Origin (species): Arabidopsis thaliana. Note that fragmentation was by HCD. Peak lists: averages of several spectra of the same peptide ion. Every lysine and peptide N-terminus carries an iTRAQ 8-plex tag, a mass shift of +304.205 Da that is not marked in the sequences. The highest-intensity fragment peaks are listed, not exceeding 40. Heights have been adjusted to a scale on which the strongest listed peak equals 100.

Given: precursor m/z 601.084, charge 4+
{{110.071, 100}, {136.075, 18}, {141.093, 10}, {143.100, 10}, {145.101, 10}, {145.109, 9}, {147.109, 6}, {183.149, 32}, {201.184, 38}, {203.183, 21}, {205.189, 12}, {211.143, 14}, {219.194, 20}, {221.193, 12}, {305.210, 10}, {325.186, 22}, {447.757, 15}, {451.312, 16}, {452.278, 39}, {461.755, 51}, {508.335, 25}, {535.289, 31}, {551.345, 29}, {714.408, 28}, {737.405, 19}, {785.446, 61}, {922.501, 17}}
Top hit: FVYAHFPINASIGGDGK - 0.99
PTMs: only the fixed ones; Chemical formula: C98[13C]14H169N27[15N]2O29; Calculated monoisotopic mass: 2400.3051 Da; Bond coverage: 9 of 16; Protein match: Large ribosomal subunit protein uL6z/uL6y (RPL9B, P49209)
What each peak is: 110.071 -> imm H | 136.075 -> imm Y | 183.149 -> internal-PI-CO | 211.143 -> internal-PI | 305.210 -> cleaved tag | 325.186 -> internal-PIN | 451.312 -> y_1 | 452.278 -> b_1 | 461.755 -> b_5²⁺ | 508.335 -> y_2 | 535.289 -> b_6²⁺ | 551.345 -> b_2 | 714.408 -> b_3 | 737.405 -> y_5 | 785.446 -> b_4 | 922.501 -> b_5